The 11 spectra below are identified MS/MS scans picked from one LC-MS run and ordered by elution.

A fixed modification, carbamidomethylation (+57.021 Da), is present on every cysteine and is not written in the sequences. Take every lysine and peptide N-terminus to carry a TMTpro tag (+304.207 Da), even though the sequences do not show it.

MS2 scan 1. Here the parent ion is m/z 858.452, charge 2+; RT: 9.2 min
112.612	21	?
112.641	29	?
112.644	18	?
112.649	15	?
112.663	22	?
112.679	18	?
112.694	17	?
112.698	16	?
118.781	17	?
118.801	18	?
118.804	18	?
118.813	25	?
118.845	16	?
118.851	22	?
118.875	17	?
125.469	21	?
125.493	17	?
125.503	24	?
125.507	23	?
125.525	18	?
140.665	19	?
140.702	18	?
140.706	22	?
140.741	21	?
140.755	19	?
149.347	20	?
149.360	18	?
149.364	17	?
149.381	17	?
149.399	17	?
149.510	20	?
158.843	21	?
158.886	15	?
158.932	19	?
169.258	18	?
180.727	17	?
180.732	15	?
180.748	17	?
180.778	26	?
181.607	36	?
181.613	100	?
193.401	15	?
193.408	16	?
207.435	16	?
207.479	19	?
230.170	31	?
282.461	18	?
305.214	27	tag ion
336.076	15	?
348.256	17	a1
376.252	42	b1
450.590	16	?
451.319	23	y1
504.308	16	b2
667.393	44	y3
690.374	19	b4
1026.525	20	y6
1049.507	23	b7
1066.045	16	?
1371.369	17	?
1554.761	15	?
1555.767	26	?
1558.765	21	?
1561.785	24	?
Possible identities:
  AQGETEESEK: good, 90%
PTMs: only the fixed ones
Monoisotopic mass: 1714.8871 Da
Matched intensity: 17%
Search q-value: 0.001
Protein: Mediator of RNA polymerase II transcription subunit 1 (MED1, Q15648)
Residues: 3-12

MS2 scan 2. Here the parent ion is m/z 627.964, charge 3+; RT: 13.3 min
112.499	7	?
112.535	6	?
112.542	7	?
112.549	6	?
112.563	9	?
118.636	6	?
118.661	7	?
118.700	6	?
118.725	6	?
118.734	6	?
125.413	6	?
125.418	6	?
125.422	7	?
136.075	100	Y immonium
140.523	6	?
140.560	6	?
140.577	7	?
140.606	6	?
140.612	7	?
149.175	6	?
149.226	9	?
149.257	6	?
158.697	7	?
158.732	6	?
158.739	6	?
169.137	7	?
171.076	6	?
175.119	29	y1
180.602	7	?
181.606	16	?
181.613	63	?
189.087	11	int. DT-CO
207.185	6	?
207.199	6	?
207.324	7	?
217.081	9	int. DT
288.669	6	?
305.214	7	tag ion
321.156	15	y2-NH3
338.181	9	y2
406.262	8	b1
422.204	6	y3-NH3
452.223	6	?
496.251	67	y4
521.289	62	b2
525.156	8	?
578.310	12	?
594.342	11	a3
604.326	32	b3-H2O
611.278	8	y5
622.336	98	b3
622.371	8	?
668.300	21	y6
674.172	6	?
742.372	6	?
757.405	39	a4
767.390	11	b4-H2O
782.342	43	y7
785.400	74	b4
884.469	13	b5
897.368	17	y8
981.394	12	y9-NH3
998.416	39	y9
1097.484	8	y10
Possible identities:
  TDTYVTDNGDGTYR: firm, 99%
PTMs: only the fixed ones
Monoisotopic mass: 1880.8713 Da
Matched intensity: 70%
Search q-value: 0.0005
Protein: Filamin-C (FLNC, Q14315)
Residues: 1300-1313

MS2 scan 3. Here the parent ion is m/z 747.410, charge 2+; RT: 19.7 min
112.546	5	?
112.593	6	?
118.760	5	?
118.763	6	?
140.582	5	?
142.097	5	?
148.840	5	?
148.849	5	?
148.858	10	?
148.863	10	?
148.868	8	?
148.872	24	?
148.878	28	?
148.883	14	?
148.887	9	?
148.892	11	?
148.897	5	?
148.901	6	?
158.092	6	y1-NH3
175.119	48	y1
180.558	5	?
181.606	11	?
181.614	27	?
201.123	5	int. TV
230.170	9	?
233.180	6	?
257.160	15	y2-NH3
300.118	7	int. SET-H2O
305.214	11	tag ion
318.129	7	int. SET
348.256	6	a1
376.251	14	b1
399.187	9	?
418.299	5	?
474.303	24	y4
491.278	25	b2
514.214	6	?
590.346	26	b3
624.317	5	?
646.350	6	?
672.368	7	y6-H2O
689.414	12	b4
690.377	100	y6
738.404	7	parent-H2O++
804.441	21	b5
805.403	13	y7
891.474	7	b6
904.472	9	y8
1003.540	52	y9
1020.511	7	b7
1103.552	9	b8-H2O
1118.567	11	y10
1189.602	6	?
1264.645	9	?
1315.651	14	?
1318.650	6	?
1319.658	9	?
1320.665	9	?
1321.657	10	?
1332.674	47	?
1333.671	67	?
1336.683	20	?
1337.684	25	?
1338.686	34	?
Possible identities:
  ADVVDSETVVR: firm, 99%
PTMs: only the fixed ones
Monoisotopic mass: 1492.8058 Da
Matched intensity: 47%
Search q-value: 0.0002
Protein: Epithelial splicing regulatory protein 2 (ESRP2, Q9H6T0)
Residues: 250-260

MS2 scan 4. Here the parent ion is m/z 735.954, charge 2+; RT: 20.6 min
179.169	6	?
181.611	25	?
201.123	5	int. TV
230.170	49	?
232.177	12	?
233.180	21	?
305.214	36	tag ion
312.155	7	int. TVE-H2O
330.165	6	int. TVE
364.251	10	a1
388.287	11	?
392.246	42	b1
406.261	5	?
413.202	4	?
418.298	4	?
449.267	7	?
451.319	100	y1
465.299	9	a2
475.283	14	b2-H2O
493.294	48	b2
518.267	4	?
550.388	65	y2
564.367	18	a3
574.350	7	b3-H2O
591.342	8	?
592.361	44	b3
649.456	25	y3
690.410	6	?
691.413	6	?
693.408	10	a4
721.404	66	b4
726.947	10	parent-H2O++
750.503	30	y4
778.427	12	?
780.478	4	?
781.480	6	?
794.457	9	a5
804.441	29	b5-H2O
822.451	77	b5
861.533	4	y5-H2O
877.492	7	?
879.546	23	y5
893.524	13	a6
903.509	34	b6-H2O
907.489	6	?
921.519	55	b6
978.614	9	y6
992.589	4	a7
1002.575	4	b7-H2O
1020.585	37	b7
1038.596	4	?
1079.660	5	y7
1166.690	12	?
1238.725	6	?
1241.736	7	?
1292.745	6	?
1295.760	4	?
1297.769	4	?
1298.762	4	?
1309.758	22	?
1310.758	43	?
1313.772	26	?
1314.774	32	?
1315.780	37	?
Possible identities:
  STVETVVK: firm, 99%
PTMs: only the fixed ones
Monoisotopic mass: 1469.8950 Da
Matched intensity: 68%
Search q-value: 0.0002
Protein: Probable ATP-dependent RNA helicase DHX35 (DHX35, Q9H5Z1)
Residues: 260-267

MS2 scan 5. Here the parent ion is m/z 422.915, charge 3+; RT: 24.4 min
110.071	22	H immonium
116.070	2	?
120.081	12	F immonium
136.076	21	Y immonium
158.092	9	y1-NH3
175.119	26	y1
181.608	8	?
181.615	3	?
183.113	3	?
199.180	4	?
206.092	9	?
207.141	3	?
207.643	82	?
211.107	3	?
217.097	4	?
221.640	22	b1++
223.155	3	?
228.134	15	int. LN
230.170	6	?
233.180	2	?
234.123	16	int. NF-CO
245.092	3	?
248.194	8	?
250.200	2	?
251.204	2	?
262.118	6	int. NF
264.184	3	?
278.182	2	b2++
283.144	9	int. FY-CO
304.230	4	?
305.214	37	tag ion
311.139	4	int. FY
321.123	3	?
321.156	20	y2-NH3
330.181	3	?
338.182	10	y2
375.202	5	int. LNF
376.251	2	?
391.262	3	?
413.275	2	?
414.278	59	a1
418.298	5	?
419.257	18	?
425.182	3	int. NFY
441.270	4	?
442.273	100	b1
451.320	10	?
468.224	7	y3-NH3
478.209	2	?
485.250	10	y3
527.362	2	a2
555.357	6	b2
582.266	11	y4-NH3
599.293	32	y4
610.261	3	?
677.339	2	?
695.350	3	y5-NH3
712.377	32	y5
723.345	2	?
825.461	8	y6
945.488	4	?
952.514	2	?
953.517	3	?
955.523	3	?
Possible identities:
  HILNFYR: firm, 99%
PTMs: only the fixed ones
Monoisotopic mass: 1265.7205 Da
Matched intensity: 69%
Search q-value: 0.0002
Protein: A-type voltage-gated potassium channel KCND2 (KCND2, Q9NZV8)
Residues: 94-100

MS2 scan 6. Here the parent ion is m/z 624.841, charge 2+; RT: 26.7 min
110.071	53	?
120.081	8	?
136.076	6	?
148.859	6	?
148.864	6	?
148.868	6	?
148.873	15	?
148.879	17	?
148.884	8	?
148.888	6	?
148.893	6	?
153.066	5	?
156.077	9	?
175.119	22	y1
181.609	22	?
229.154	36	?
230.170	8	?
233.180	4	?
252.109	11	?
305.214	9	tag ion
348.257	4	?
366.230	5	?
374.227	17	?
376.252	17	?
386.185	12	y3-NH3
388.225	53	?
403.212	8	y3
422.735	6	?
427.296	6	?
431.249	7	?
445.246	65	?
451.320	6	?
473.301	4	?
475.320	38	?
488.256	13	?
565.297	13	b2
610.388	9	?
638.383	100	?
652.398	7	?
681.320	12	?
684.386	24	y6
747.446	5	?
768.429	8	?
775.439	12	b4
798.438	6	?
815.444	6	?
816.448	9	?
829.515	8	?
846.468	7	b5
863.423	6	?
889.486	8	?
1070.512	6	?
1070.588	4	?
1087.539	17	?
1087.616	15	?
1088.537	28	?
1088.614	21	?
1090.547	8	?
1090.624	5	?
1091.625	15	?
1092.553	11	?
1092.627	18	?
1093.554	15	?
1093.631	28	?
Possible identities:
  MEPLAPMR: good, 90%
PTMs: only the fixed ones
Monoisotopic mass: 1247.6691 Da
Matched intensity: 11%
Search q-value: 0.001
Protein: Transmembrane protein 181 (TMEM181, Q9P2C4)
Residues: 1-8

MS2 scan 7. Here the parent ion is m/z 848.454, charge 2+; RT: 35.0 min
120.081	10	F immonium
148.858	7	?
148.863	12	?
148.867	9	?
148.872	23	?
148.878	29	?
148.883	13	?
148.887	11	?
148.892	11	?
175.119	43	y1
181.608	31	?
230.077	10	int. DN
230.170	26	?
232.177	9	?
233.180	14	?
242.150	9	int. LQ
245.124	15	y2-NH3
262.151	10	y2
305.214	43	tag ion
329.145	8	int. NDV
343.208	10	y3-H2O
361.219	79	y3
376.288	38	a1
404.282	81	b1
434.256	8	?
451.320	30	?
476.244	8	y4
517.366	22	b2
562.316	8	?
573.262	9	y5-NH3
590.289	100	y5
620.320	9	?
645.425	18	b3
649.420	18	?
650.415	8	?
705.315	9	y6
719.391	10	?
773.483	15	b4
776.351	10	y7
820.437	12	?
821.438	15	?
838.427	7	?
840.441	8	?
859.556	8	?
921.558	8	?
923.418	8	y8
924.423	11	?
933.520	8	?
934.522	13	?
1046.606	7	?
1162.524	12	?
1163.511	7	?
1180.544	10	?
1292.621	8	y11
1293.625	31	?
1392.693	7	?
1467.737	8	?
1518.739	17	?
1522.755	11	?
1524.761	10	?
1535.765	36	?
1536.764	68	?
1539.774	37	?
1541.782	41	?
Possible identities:
  VLQQFADNDVSR: firm, 99%
PTMs: only the fixed ones
Monoisotopic mass: 1694.8912 Da
Matched intensity: 45%
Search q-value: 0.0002
Protein: Peroxisomal multifunctional enzyme type 2 (HSD17B4, P51659)
Residues: 544-555

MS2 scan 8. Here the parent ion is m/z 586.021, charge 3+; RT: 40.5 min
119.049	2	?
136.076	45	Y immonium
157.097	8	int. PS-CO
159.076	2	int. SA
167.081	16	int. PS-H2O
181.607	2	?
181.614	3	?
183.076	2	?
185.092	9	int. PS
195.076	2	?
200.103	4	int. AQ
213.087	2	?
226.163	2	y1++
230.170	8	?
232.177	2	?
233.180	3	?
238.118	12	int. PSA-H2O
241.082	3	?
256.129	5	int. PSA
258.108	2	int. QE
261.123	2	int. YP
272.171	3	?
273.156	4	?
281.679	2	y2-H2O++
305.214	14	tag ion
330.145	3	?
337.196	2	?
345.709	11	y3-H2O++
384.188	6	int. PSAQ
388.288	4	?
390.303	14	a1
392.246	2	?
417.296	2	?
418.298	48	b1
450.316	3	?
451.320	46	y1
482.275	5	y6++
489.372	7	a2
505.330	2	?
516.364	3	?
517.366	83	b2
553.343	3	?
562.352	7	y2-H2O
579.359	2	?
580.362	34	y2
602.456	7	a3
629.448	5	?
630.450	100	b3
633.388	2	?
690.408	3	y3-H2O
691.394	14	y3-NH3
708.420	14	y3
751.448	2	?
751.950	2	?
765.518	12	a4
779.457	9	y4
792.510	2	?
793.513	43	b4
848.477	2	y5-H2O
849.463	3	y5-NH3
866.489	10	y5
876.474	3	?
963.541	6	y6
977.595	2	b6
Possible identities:
  LVLYPSAQEK: firm, 99%
PTMs: only the fixed ones
Monoisotopic mass: 1755.0428 Da
Matched intensity: 88%
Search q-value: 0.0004
Protein: 2',5'-phosphodiesterase 12 (PDE12, Q6L8Q7)
Residues: 418-427

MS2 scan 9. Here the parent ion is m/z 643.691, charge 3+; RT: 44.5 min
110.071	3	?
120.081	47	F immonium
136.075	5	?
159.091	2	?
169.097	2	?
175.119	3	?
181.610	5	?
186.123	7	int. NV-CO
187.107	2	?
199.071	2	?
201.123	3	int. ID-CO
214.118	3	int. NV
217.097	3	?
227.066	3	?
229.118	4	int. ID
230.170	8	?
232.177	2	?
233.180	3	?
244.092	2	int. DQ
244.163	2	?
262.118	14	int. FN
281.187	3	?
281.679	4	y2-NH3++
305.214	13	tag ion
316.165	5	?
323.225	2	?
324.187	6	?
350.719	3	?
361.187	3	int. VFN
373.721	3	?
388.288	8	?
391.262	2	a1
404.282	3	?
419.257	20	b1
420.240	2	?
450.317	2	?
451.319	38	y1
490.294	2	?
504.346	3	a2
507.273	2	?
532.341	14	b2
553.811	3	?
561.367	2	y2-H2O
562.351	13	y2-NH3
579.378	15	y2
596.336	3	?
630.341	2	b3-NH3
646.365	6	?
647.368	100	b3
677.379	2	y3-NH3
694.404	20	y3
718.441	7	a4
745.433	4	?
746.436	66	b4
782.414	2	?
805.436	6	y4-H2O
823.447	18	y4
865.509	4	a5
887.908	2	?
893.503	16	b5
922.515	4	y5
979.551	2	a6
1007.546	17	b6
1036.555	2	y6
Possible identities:
  NIDVFNVEDQK: firm, 99%
PTMs: only the fixed ones
Monoisotopic mass: 1928.0500 Da
Matched intensity: 82%
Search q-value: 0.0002
Protein: Golgi membrane protein 1 (GOLM1, Q8NBJ4)
Residues: 374-384

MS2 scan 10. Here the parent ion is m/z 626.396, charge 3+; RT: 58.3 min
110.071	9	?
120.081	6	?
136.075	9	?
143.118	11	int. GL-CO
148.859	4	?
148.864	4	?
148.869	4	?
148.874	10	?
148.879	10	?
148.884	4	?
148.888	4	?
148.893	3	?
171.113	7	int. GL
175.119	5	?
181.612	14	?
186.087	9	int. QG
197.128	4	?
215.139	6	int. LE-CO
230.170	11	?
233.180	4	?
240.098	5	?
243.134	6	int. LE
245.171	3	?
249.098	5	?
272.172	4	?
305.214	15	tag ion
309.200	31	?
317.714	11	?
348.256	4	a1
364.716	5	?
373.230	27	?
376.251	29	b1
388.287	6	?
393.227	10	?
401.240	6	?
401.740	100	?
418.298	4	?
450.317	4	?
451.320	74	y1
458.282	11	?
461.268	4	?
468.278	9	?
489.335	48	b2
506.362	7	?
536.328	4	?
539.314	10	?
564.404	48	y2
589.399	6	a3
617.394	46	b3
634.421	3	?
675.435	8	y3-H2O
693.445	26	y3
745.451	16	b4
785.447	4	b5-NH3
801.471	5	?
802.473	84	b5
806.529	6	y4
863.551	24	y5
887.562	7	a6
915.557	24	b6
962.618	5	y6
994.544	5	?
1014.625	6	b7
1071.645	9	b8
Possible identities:
  ALQQGLVGLELK: firm, 99%
PTMs: only the fixed ones
Monoisotopic mass: 1876.1643 Da
Matched intensity: 58%
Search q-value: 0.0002
Protein: Epiplakin (EPPK1, P58107)
Residues: 98-109

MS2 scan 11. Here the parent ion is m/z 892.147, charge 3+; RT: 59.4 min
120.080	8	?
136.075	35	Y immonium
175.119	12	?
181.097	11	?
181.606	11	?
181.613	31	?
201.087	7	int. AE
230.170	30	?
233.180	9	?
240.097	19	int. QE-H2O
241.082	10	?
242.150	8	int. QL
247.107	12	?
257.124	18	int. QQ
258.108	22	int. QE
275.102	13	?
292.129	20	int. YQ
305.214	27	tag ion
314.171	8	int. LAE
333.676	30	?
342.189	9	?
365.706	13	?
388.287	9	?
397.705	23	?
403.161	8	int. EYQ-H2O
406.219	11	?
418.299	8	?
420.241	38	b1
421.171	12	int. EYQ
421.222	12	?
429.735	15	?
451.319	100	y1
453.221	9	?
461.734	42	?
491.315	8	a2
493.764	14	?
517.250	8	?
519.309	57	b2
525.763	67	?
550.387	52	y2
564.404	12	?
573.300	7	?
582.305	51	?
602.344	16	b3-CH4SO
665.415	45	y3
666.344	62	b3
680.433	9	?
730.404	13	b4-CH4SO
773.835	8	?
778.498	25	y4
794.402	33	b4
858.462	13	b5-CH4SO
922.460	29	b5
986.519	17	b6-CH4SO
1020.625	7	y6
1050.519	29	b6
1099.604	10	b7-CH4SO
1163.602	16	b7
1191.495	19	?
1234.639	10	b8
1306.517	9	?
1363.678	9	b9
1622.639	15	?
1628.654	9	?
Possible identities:
  DVM(ox)QQQLAEYQELLDVK: firm, 99%
PTMs: oxidation on M3
Monoisotopic mass: 2673.4181 Da
Matched intensity: 58%
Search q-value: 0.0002
Protein: Lamin-B2 (LMNB2, Q03252)
Residues: 365-381

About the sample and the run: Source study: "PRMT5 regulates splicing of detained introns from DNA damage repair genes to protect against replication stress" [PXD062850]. The sample was taken from Homo sapiens. Urea lysis, reduction and alkylation, chloroform-methanol precipitation, LysC/trypsin digestion, TMT labelling, basic pH reversed-phase fractionation (96 concatenated to 24, 12 analysed), LC-MS/MS on Orbitrap Eclipse. Recorded for this sample: material: Merkel cell carcinoma cells. The digest was prepared with trypsin. MS instrument: Orbitrap Eclipse | fragmentation: HCD.